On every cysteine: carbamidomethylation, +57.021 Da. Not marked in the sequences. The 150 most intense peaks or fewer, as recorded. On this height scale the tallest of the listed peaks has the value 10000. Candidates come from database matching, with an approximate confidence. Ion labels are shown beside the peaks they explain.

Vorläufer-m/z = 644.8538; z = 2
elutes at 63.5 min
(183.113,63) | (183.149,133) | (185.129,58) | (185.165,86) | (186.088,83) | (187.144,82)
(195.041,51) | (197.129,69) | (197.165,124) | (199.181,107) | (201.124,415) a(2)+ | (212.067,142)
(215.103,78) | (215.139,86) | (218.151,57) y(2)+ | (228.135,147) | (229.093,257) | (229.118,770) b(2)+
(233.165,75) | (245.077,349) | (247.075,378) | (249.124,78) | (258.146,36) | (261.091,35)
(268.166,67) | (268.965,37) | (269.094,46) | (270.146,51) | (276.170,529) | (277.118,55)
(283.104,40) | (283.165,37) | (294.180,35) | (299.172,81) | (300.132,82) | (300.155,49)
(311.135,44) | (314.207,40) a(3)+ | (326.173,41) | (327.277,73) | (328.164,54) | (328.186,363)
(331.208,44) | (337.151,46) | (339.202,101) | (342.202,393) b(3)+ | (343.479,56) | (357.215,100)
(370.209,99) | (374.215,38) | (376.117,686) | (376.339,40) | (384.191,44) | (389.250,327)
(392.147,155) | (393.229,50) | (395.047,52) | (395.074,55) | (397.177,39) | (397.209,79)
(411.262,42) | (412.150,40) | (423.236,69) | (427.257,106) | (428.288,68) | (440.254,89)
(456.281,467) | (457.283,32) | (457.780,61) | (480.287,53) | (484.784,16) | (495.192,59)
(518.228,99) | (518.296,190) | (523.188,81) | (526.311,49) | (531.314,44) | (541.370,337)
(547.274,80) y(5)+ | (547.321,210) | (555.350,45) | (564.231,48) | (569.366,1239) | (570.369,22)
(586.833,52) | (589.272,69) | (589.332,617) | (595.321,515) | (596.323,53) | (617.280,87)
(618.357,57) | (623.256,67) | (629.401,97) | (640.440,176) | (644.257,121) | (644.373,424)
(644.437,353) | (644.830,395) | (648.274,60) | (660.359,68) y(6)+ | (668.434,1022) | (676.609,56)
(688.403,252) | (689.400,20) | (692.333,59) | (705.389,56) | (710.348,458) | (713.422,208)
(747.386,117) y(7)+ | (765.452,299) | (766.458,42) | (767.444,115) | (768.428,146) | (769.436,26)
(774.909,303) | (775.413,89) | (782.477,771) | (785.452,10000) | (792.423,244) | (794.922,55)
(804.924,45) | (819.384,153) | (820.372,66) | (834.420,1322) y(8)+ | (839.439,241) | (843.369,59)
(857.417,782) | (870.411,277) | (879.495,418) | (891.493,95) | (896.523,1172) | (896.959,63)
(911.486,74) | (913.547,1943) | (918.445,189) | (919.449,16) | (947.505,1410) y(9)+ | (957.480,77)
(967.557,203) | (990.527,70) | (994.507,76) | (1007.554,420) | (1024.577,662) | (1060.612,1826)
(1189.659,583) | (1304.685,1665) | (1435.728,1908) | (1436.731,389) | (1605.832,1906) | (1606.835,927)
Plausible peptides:
  DLIISSLEAEAK | good
Monoisotopic mass: 1287.6922 Da
Mass error: +0.7 ppm
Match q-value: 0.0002
Order not fixed by the main ion series: D1-L2, E8-E10, A11-K12

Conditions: The sample: organism: Treponema phagedenis; material: cell pellet. The protein sample was treated with trypsin for digestion. The mass spectrometer was Q Exactive.